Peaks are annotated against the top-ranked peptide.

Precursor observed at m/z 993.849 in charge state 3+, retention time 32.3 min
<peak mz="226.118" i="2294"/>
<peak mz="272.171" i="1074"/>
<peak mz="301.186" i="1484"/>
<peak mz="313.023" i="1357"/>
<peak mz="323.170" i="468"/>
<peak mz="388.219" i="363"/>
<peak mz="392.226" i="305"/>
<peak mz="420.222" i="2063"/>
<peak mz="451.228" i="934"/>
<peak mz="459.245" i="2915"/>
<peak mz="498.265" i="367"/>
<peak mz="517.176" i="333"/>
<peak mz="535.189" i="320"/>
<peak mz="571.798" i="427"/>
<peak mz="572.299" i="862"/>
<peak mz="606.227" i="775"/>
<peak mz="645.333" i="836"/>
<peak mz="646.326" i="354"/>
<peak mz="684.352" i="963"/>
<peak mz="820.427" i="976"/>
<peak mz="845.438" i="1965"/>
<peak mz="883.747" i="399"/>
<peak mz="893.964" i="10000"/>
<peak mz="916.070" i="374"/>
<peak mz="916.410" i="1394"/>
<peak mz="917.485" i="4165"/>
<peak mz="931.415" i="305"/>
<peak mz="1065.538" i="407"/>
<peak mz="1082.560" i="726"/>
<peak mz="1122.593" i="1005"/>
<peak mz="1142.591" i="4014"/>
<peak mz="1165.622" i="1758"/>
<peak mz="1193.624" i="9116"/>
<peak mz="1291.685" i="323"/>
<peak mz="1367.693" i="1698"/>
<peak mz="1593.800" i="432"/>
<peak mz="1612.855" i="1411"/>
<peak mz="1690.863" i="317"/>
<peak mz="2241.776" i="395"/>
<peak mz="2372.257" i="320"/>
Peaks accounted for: 226.118 -> b3+ | 272.171 -> y2+ | 323.170 -> int PPQ | 420.222 -> int PPPQ | 451.228 -> int PQPQ | 459.245 -> y8++ | 498.265 -> y4+ | 571.798 -> y10++ | 645.333 -> int PPPQPQ | 684.352 -> y12++ | 820.427 -> y7+ | 845.438 -> y15++ | 893.964 -> y16++ | 917.485 -> y8+ | 1122.593 -> b12+ | 1142.591 -> y10+ | 1165.622 -> a13+ | 1193.624 -> b13+ | 1367.693 -> y12+ | 1612.855 -> b17+ | 2372.257 -> y23+
Assignment: GAPERPLAATSAAPPPQPQPQPPPQPEPR - 0.90
Modifications: none
Formula: C132H207N39O40
Calculated mass: 2978.5363 Da
Intensity explained: 81%
Backbone bonds with an ion: 11 of 28
From protein: Zinc finger protein 219 (ZNF219, Q9P2Y4)
Location: 213-241
Protein's organism: Homo sapiens
Measured neutral mass: 2978.525 Da
Order not shown by the fragments: G1-P3, E4-P6, L7-A12, P15-Q17, P18-Q19, P20-Q21, P23-Q25, P26-E27, P28-R29

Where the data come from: Material from Homo sapiens was analysed. Fragmentation type: HCD.